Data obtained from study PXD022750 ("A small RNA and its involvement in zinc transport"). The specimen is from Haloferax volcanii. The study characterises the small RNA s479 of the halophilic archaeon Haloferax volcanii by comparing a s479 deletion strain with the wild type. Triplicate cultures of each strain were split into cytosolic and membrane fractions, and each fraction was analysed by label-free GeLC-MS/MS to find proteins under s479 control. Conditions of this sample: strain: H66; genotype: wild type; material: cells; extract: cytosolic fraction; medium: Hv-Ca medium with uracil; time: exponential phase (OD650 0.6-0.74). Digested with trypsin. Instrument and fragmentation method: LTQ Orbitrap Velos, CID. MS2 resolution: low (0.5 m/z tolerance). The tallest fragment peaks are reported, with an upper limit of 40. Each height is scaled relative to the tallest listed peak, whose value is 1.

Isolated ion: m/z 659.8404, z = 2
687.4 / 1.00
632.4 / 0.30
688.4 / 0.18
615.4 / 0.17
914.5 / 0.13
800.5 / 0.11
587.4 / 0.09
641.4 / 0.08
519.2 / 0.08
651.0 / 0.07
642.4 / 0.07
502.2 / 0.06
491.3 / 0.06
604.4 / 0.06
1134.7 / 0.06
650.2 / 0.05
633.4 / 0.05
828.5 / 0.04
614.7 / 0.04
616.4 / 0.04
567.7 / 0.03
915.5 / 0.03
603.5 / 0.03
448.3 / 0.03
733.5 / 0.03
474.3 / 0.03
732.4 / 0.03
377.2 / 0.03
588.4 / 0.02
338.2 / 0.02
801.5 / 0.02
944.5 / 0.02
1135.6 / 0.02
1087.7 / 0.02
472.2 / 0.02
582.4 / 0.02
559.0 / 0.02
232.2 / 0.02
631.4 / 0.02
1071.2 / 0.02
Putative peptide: IAGYNIPVGSDGR (99%)
Modifications: none
Elemental formula: C57H91N17O19
Calculated monoisotopic mass: 1317.6677 Da
Matched intensity: 79%
Bonds covered: 7 of 12
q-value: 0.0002
Protein: Uncharacterized protein (JK351_19775, A0A8T5CJA7)
Organism: Haloferax volcanii
Measured neutral mass: 1317.666 Da
Stretches of unproven order: G3-Y4, P7-V8, G9-D11, G12-R13
What each peak is: y(2) (232.2); y(7) (687.4); y(8) (800.5); y(9) (914.5); y(11) (1134.7); y(12) 2+ (603.5); b(5) (519.2); b(6) (632.4); b(8) (828.5); y(5)-NH3 (474.3); b(5)-NH3 (502.2); b(6)-NH3 (615.4); a(4) (377.2); a(6) (604.4); precursor-H2O 2+ (651.0); b(6)-NH3 isotope (616.4); b(6) isotope (633.4); y(7) isotope (688.4); y(8) isotope (801.5); y(9) isotope (915.5); y(11) isotope (1135.6)